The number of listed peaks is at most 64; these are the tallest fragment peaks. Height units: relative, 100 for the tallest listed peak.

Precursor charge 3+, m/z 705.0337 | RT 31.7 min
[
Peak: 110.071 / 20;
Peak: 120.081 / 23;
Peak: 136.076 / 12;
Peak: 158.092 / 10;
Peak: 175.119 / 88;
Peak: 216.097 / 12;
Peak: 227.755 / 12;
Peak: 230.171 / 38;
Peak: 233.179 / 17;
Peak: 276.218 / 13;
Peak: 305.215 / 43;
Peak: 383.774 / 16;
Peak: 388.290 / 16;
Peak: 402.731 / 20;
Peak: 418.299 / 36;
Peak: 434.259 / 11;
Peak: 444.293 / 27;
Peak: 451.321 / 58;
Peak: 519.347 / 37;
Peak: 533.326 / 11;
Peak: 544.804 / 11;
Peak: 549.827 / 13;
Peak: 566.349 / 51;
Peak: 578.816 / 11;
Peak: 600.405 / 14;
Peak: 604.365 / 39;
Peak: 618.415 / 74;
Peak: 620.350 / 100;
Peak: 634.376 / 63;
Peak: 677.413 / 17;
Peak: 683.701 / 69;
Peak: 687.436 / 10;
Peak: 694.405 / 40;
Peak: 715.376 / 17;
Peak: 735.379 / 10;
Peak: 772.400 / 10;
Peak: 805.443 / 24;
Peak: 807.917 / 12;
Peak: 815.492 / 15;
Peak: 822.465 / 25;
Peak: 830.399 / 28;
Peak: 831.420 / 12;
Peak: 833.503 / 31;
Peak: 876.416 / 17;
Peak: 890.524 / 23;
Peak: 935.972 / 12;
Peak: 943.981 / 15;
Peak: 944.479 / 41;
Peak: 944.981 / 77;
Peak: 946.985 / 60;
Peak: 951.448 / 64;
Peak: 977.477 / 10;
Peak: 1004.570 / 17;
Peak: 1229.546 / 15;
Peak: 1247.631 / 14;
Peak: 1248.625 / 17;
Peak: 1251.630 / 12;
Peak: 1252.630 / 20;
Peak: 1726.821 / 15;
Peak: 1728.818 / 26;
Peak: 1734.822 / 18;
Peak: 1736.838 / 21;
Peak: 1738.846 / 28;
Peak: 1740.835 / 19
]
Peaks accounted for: 175.119 (y1+) | 620.350 (y5+) | 735.379 (y6+) | 951.448 (y8+) | 1229.546 (y10+) | 831.420 (y11++) | 158.092 (y1-NH3+) | 434.259 (b2-NH3++) | 683.701 (p-CH4SO+++) | 120.081 (imm(F)) | 136.076 (imm(Y)) | 305.215 (whole tag)
Candidates:
#1 (+304.21)-M(+15.99)K(+304.21)YDESDNAFIR - high
PTMs: a TMTpro tag on the N-terminus, oxidation on M1 and a TMTpro tag on K2
Calculated mass: 2112.0807 Da
Bonds covered: 6 of 11
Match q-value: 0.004
Taxon: Homo sapiens
Observed mass: 2112.079 Da

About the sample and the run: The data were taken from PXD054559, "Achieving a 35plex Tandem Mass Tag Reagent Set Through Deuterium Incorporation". The biological source of the sample is Homo sapiens. The study extends TMTpro isobaric tagging to a 35-plex set by adding deuterium-containing reporter variants, normalising non-deuterated and deuterated channels as separate sub-plexes joined by a bridge channel. The approach was applied to compare protein expression between human cell lines and to a cysteine chemoproteomics experiment for compounds binding Pin1 cysteine-113. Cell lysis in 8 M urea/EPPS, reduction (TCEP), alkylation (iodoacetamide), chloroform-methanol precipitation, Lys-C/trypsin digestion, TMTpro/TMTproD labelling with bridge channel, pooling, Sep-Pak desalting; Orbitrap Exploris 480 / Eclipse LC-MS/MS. Sample conditions: material: cells. Digested with trypsin. Ion dissociation was performed by HCD.